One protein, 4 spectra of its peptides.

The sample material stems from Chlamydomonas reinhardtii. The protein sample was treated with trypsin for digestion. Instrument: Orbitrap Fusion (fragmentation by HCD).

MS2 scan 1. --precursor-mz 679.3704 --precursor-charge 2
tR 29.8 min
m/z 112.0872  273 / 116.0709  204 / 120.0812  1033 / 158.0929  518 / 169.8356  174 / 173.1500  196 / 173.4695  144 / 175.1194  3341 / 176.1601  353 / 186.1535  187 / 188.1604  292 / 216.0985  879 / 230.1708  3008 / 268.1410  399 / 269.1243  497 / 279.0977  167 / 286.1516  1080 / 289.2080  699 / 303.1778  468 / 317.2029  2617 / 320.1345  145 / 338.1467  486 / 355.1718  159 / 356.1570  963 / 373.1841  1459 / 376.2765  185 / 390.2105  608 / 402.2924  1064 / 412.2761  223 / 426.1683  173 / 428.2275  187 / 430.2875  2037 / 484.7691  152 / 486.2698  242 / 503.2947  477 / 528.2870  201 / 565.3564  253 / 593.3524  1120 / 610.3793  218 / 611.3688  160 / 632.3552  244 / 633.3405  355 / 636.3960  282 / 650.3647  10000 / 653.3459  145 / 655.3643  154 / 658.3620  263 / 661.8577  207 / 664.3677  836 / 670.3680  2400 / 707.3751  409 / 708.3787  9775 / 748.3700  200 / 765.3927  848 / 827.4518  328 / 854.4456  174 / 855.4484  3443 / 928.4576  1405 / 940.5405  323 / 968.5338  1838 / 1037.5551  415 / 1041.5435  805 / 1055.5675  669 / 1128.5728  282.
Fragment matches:
175.1194  y1
303.1778  y2
390.2105  y3
503.2947  y4
650.3647  y5
765.3927  y6
928.4576  y7
1041.5435  y8
317.2029  b1
430.2875  b2
593.3524  b3
708.3787  b4
855.4484  b5
968.5338  b6
1055.5675  b7
158.0929  y1-NH3
286.1516  y2-NH3
373.1841  y3-NH3
486.2698  y4-NH3
632.3552  y5-H2O
633.3405  y5-NH3
748.3700  y6-NH3
412.2761  b2-H2O
1037.5551  b7-H2O
289.2080  a1
402.2924  a2
565.3564  a3
827.4518  a5
940.5405  a6
670.3680  parent-H2O(2+)
216.0985  internal SQ
279.0977  internal YD
426.1683  internal YDF
112.0872  R-NH3 immonium
120.0812  F immonium
230.1708  tag ion
Top candidate: [TMT6plex]-SIYDFLSQR - 0.99

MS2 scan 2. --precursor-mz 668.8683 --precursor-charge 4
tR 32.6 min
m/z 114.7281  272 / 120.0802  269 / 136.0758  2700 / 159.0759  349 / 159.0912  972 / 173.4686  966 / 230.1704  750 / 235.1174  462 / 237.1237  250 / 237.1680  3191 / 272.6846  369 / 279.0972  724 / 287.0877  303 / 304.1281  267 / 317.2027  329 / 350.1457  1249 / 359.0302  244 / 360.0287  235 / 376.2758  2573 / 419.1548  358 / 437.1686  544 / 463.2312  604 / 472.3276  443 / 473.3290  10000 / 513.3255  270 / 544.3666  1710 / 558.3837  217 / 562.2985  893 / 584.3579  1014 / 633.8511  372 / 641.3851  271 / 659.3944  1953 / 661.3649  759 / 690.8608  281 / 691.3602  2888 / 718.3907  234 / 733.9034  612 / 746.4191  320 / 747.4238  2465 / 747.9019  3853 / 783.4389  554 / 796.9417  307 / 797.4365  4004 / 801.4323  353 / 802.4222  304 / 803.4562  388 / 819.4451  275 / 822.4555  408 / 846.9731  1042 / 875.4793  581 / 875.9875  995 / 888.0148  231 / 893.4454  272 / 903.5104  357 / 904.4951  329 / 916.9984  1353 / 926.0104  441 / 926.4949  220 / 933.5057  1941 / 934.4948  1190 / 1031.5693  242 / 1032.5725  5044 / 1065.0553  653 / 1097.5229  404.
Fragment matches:
376.2758  y1
473.3290  y2
237.1680  y2(2+)
544.3666  y3
272.6846  y3(2+)
659.3944  y4
822.4555  y5
317.2027  b1
513.3255  b3
584.3579  b4
747.4238  b5
933.5057  b6
1032.5725  b7
633.8511  b9(2+)
691.3602  b10(2+)
747.9019  b11(2+)
797.4365  b12(2+)
846.9731  b13(2+)
875.4793  b14(2+)
926.0104  b15(2+)
1065.0553  b17(2+)
641.3851  y4-H2O
916.9984  b15-H2O(2+)
159.0759  internal GT
235.1174  internal PH
279.0972  internal YD
350.1457  internal PHD
437.1686  internal GTYD
463.2312  internal PHDI
562.2985  internal PHDIV
661.3649  internal PHDIVV
136.0758  Y immonium
159.0912  W immonium
230.1704  tag ion
875.9875  b14(2+)+i
Top candidate: [TMT6plex]-SPVAYWVPHDIVVGTYDAPK[TMT6plex] - 0.99

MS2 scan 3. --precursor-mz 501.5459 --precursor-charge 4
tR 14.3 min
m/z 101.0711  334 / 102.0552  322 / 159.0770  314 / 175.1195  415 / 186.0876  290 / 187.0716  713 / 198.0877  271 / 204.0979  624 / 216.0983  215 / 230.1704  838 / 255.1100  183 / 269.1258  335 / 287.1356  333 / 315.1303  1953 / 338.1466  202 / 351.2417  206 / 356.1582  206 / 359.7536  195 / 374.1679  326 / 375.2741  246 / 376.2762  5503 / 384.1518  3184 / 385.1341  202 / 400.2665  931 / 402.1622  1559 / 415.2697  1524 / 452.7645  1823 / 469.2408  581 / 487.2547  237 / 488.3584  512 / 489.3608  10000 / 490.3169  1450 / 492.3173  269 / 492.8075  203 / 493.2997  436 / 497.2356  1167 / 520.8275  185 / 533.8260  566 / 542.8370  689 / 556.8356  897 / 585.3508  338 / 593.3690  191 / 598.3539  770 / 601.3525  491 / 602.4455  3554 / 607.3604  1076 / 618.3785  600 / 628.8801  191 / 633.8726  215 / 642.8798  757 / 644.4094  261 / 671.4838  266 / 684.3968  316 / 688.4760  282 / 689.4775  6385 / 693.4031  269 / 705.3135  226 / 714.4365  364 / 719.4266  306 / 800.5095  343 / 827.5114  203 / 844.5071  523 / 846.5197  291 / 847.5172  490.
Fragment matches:
376.2762  y1
490.3169  y2
618.3785  y3
719.4266  y4
351.2417  b2(2+)
415.2697  b3(2+)
556.8356  b5(2+)
607.3604  b6(2+)
642.8798  b7(2+)
693.4031  b8(2+)
601.3525  y3-NH3
598.3539  b6-H2O(2+)
633.8726  b7-H2O(2+)
684.3968  b8-H2O(2+)
101.0711  Q immonium
230.1704  tag ion
Top candidate: [TMT6plex]-NK[TMT6plex]QPWTATQNK[TMT6plex] - 0.99

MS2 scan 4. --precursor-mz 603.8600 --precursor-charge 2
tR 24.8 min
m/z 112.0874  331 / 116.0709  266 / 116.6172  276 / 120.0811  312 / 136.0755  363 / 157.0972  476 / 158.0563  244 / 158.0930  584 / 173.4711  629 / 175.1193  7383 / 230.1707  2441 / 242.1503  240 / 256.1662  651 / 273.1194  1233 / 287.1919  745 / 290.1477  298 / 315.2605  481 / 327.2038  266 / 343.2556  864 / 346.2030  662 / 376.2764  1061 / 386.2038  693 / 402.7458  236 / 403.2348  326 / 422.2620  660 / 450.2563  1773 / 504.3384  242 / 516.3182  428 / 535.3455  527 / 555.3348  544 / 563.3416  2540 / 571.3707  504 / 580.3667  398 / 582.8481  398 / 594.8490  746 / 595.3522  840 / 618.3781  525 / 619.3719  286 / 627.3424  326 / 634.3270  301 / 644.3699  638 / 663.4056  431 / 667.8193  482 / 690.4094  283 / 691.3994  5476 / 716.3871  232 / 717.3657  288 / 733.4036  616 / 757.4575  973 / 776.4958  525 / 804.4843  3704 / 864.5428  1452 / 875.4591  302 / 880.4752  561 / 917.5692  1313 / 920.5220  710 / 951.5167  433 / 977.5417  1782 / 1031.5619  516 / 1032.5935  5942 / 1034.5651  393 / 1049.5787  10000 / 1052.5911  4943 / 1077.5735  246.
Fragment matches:
175.1193  y1
290.1477  y2
403.2348  y3
516.3182  y4
644.3699  y5
757.4575  y6
920.5220  y7
287.1919  b1
450.2563  b2
563.3416  b3
691.3994  b4
804.4843  b5
917.5692  b6
1032.5935  b7
158.0930  y1-NH3
273.1194  y2-NH3
386.2038  y3-NH3
627.3424  y5-NH3
422.2620  a2
535.3455  a3
663.4056  a4
594.8490  parent-H2O(2+)
242.1503  internal IQ
112.0874  R-NH3 immonium
136.0755  Y immonium
230.1707  tag ion
595.3522  parent-H2O(2+)+i
Top candidate: [TMT6plex]-GYIQLLDR - 0.90

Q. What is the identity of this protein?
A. FAS1 domain-containing protein (CHLRE_09g393450v5, A0A2K3DDB9).